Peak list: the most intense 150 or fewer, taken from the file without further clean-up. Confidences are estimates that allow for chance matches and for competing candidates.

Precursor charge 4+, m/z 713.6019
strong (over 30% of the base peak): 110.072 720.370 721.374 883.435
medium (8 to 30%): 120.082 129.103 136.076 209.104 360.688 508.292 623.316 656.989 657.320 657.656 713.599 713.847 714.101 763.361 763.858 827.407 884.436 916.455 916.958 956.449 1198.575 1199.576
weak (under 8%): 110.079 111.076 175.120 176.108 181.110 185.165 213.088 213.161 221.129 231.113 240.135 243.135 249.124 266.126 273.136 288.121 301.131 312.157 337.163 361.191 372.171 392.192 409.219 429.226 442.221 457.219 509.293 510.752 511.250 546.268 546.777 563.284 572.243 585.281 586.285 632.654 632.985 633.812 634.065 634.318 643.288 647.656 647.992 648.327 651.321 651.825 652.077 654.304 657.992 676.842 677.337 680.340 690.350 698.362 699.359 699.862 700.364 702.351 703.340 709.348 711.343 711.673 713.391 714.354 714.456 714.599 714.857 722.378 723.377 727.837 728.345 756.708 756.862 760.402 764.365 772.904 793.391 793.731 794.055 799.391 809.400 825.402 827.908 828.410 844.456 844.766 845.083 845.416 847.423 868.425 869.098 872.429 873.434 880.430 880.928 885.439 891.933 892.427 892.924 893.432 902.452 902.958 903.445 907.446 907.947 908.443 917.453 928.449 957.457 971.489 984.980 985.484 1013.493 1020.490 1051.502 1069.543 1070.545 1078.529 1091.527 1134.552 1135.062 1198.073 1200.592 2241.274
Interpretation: FTAHQLEELEKAFSEAHYPDVYAR
Posterior probability: 0.99
Could also be: none
PTMs: none | Molecular formula: C130H187N33O40 | Monoisotopic mass: 2850.3613 Da | Error: +6.0 ppm | Organism: Homo sapiens | Neutral mass: 2850.378 Da | Residues whose order the peaks leave open: F1-T2, S14-E15, Y22-A23
Assignments:
  175.12 y1
  409.22 y3
  508.29 y4
  623.32 y5
  312.16 y5²⁺
  720.37 y6
  360.69 y6²⁺
  883.44 y7
  442.22 y7²⁺
  1020.49 y8
  510.75 y8²⁺
  1091.53 y9
  546.27 y9²⁺
  654.30 y11²⁺
  727.84 y12²⁺
  763.36 y13²⁺
  891.93 y15²⁺
  632.65 y16³⁺
  1198.07 y20²⁺
  633.81 y21⁴⁺
  868.43 y22³⁺
  249.12 b2
  457.22 b4
  585.28 b5
  698.36 b6
  827.41 b7
  956.45 b8
  1069.54 b9
  1198.58 b10
  699.36 b12²⁺
  772.90 b13²⁺
  880.93 b15²⁺
  916.46 b16²⁺
  984.98 b17²⁺
  656.99 b17³⁺
  711.34 b18³⁺
  392.19 y3-NH3
  702.35 y6-H2O
  703.34 y6-NH3
  231.11 b2-H2O
  809.40 b7-H2O
  690.35 b12-H2O²⁺
  872.43 b15-NH3²⁺
  907.45 b16-H2O²⁺
  221.13 a2
  429.23 a4
  928.45 a8
  709.35 precursor-NH3⁴⁺
  713.60 precursor⁴⁺
  181.11 internal AH-CO
  209.10 internal AH
  213.09 internal PD
  243.14 internal LE
  266.13 internal HQ
  273.14 internal HY-CO
  288.12 internal SEA
  301.13 internal HY
  337.16 internal AHQ
  372.17 internal AHY
  110.07 H immonium
  120.08 F immonium
  136.08 Y immonium
  111.08 H immonium M+1
  361.19 y6²⁺ M+1
  509.29 y4 M+1
  511.25 y8²⁺ M+1
  586.29 b5 M+1
  632.99 y16³⁺ M+1
  634.07 y21⁴⁺ M+1
  634.32 y21⁴⁺ M+2
  657.32 b17³⁺ M+1
  657.66 b17³⁺ M+2
  657.99 b17³⁺ M+3
  699.86 b12²⁺ M+1
  700.36 b12²⁺ M+2
  711.67 b18³⁺ M+1
  713.85 precursor⁴⁺ M+1
  714.10 precursor⁴⁺ M+2
  714.35 precursor⁴⁺ M+3
  721.37 y6 M+1
  722.38 y6 M+2
  723.38 y6 M+3
  728.35 y12²⁺ M+1
  763.86 y13²⁺ M+1
  764.37 y13²⁺ M+2
  828.41 b7 M+1
  884.44 y7 M+1
  885.44 y7 M+2
  907.95 b16-H2O²⁺ M+1
  908.44 b16-H2O²⁺ M+2
  916.96 b16²⁺ M+1
  917.45 b16²⁺ M+2
  957.46 b8 M+1
  985.48 b17²⁺ M+1
  1070.55 b9 M+1
  1199.58 b10 M+1

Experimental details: The origin of the sample is Homo sapiens. Fragmentation technique: HCD.